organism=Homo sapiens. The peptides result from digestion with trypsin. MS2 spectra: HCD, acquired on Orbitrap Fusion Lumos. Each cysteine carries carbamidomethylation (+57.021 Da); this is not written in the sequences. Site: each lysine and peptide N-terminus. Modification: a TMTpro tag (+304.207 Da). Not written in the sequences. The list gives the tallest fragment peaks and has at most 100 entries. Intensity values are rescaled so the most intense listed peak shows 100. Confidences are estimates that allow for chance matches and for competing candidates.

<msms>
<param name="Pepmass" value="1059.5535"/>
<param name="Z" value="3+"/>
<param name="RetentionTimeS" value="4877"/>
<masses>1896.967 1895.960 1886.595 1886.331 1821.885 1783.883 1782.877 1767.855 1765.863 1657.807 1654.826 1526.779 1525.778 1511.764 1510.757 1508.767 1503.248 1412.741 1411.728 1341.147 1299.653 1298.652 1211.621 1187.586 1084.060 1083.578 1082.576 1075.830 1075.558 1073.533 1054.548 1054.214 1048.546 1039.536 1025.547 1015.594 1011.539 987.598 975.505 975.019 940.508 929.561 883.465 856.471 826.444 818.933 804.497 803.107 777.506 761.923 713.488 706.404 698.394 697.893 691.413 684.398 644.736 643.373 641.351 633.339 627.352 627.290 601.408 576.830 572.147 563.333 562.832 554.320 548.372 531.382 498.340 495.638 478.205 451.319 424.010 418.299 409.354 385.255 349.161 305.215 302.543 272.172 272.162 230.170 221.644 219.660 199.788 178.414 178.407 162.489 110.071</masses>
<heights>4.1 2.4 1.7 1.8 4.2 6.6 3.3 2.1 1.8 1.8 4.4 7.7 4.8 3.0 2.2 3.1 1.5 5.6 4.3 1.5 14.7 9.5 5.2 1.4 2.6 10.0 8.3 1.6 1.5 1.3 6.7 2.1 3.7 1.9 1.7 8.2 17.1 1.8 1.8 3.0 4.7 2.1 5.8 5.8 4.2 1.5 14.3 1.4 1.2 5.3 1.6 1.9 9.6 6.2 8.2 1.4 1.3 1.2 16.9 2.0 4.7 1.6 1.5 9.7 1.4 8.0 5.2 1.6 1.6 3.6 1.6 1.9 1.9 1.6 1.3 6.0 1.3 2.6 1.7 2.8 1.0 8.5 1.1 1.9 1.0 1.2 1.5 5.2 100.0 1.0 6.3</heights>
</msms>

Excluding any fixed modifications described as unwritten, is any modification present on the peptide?
No reportable modification.

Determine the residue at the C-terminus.
Residue: arginine (R).

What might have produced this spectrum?
IICLPNHELQENLSEAPCQQLLPR 99%

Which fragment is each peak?
- y8, 1011.539
- b8++, 641.351
- y11 13C, 1299.653
- b4, 804.497
- y9 13C, 1083.578
- b7++, 576.830
- b9++ 13C, 698.394
- y11, 1298.652
- y2, 272.172
- y9, 1082.576
- b6, 1015.594
- b3, 691.413
- y13 13C, 1526.779
- y15 13C, 1783.883
- immonium H, 110.071
- b9++, 697.893
- b1, 418.299
- b12++, 883.465
- y12 13C, 1412.741
- b10++, 761.923
- y10, 1211.621
- y13, 1525.778
- y14, 1654.826
- y12, 1411.728
- b11++, 826.444
- y16 13C, 1896.967
- b2, 531.382
- y15, 1782.877
- cleaved tag, 305.215
- y3, 385.255
- y16, 1895.960
- b15-NH3++, 1039.536
- PNHE internal, 478.205
- a6, 987.598
- y15-NH3, 1765.863
- PNH internal, 349.161
- y4, 498.340
- PCQQL internal, 627.290